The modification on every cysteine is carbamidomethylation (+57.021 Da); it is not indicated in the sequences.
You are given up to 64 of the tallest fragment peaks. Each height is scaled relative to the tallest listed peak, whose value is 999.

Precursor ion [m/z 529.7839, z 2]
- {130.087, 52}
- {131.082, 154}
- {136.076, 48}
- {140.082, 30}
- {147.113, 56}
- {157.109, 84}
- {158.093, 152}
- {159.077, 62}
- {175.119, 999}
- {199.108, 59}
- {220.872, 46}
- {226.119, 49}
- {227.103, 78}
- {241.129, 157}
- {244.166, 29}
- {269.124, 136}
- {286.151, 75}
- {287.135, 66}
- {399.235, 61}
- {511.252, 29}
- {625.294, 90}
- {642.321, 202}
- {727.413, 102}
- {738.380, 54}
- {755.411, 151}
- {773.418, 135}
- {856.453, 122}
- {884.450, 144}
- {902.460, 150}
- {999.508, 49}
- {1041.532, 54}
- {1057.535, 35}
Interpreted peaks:
175.119: y1 +R
773.418: y6
902.460: y7 +E
286.151: b2 +RE
399.235: b3 +L
642.321: b5 +EN
755.411: b6 +L
884.450: b7 +E
157.109: y1-H2O
158.093: y1-NH3
287.135: y2-NH3
269.124: b2-NH3
511.252: b4-NH3
625.294: b5-NH3
738.380: b6-NH3
727.413: a6
856.453: a7
Call: RELENLER
Probability: 99%
Modified residues: none | Elemental formula: C43H75N15O16 | Precursor error: +1.5 ppm | Matched intensity: 74% | Backbone bonds with an ion: 6 of 7 | From protein: Dickkopf-related protein 3 (DKK3, F6WE78) | Protein positions: 437-444 | Taxon: Equus caballus | Precursor neutral mass: 1057.553 Da | Residues whose order the peaks leave open: E4-N5

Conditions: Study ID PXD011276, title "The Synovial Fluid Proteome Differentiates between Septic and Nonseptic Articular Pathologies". Biological source: Equus caballus. Sample details: material: synovial fluid; health: healthy; collection: post mortem, abattoir; extract: ProteoMiner low-abundance protein enrichment, on-bead tryptic digest. Proteins were digested with trypsin. The peptides were measured on Q Exactive.